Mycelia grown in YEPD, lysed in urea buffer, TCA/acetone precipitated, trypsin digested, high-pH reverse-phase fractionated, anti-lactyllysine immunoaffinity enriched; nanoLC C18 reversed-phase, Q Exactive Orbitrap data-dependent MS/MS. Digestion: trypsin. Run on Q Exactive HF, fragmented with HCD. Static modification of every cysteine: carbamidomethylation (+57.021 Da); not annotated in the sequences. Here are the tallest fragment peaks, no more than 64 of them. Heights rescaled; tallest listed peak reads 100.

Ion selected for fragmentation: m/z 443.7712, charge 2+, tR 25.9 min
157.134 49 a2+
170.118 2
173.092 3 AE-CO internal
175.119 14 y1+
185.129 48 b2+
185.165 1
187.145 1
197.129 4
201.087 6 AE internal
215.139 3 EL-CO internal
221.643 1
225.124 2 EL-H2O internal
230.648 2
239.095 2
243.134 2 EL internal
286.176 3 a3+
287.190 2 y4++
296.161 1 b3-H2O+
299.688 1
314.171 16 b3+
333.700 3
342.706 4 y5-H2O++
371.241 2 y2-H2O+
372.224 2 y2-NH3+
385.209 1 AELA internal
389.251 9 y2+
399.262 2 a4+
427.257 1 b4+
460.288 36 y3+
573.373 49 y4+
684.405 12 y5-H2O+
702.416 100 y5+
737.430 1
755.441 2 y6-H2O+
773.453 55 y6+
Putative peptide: LAELAK(hib)R (45%) or IAEIAK(hib)R (45%)
Neutral mass: 885.528 Da